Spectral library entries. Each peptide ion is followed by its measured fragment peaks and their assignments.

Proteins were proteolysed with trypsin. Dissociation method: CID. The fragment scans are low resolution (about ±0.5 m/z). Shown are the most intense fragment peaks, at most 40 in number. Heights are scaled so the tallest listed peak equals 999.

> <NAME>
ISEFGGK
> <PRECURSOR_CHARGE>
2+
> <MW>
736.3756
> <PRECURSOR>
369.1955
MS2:
* 129.06/13
* 147.14/15
* 155.13/10
* 173.08/124 (a2)
* 175.10/14
* 183.22/17
* 199.13/11
* 201.09/237 (b2)
* 261.20/30 (y3)
* 281.05/32
* 298.19/13
* 312.13/71 (b3-H2O)
* 330.14/20 (b3)
* 332.90/14
* 336.52/13
* 339.53/11
* 341.30/16
* 347.11/21
* 350.43/16
* 351.34/46
* 352.26/17
* 356.83/26
* 359.46/85
* 360.26/473 (precursor-H2O++)
* 362.49/36
* 394.89/48
* 408.28/125 (y4)
* 409.28/11 (y4 isotope)
* 444.26/57
* 444.99/22
* 477.33/15
* 488.36/11
* 495.60/11
* 519.32/31 (y5-H2O)
* 537.32/839 (y5)
* 538.28/53 (y5 isotope)
* 606.35/50 (y6-H2O)
* 624.35/999 (y6)
* 625.34/90 (y6 isotope)
* 634.32/64
$$$$
Confidence: 0.99